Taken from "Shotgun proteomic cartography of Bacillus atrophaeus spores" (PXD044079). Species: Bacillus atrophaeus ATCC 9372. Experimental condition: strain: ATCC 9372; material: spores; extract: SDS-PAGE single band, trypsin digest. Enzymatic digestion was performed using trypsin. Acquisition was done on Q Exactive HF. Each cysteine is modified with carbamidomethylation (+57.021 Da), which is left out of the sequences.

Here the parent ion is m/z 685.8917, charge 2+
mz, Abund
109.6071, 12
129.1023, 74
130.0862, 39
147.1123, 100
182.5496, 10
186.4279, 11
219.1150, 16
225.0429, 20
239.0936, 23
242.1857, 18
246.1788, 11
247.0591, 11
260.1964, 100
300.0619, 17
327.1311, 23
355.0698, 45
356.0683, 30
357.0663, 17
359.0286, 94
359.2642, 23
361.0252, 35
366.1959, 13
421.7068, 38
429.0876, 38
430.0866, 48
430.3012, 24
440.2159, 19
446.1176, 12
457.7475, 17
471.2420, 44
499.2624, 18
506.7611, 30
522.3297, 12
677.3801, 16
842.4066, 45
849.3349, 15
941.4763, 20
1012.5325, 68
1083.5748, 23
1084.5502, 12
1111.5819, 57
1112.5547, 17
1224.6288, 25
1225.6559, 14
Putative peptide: RNEVSQQVAVLK
Match probability: 99%
Mods: none | Chemical formula: C58H103N19O19 | Precursor mass error: +0.8 ppm | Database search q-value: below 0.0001
Annotation:
ion	m/z
y1	147.1123
y2	260.1964
y1-H2O	129.1023
b10	1111.5819
b7	842.4066
b8²⁺	471.2420
y1-NH3	130.0862
b7²⁺	421.7068
b9²⁺	506.7611
y4	430.3012
y3	359.2642
b8	941.4763
b4	499.2624
y2-H2O	242.1857
precursor-NH3²⁺	677.3801